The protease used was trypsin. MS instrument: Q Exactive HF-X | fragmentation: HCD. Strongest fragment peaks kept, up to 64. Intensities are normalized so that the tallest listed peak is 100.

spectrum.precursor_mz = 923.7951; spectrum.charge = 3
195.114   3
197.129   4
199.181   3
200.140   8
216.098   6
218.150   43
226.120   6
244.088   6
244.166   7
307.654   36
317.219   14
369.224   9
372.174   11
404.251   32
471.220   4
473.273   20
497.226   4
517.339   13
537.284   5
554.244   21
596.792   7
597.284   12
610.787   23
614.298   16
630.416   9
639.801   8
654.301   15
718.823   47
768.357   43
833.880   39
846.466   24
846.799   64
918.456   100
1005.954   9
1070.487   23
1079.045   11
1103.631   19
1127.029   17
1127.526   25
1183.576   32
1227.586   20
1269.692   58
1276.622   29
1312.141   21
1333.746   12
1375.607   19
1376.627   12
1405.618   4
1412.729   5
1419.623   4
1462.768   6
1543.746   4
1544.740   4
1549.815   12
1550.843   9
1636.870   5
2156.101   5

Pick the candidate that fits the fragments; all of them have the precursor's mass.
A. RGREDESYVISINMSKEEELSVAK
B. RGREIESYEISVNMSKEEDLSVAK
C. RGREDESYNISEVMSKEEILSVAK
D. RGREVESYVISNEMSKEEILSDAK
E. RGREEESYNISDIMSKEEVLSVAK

C, i.e. RGREDESYNISEVMSKEEILSVAK.

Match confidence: secure, 99%
Annotated peaks: 200.140 (y2-H2O); 218.150 (y2); 307.654 (b5(2+)); 317.219 (y3); 372.174 (b6(2+)); 404.251 (y4); 497.226 (b8(2+)); 517.339 (y5); 554.244 (b9(2+)); 610.787 (b10(2+)); 614.298 (b5); 630.416 (y6); 654.301 (b11(2+)); 718.823 (b12(2+)); 768.357 (b13(2+)); 833.880 (b14(2+)); 1005.954 (b17(2+)); 1070.487 (b18(2+)); 1103.631 (y10); 1127.029 (b19(2+)); 1127.526 (b19(2+) isotope); 1183.576 (b20(2+)); 1276.622 (b22(2+)); 1312.141 (b23(2+)); 1333.746 (y12); 1419.623 (b12-NH3); 1462.768 (y13); 1549.815 (y14); 2156.101 (y19)